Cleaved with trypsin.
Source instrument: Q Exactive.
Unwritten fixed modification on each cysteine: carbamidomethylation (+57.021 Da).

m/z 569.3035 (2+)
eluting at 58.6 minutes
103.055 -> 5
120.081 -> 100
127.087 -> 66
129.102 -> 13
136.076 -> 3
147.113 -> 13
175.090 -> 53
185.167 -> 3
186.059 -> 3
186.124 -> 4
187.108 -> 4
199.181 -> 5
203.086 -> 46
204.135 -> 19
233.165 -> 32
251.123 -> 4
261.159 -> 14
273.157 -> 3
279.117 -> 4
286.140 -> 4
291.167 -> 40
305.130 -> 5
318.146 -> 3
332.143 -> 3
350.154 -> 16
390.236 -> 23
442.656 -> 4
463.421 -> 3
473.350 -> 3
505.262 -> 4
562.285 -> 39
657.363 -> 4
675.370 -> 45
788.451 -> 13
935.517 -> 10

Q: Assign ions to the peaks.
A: 147.113 -> y1 | 204.135 -> y2 | 291.167 -> y3 | 390.236 -> y4 | 505.262 -> y5 | 562.285 -> y6 | 675.370 -> y7 | 788.451 -> y8 | 935.517 -> y9 | 203.086 -> b2 | 350.154 -> b3 | 129.102 -> y1-H2O | 186.124 -> y2-H2O | 187.108 -> y2-NH3 | 273.157 -> y3-H2O | 657.363 -> y7-H2O | 332.143 -> b3-H2O | 175.090 -> a2 | 233.165 -> int(FL-CO) | 251.123 -> int(MF-CO) | 261.159 -> int(FL) | 279.117 -> int(MF) | 286.140 -> int(IGD) | 120.081 -> F immonium

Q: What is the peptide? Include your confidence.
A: AMFLIGDVSGK
Certainty: 0.99
Next best: none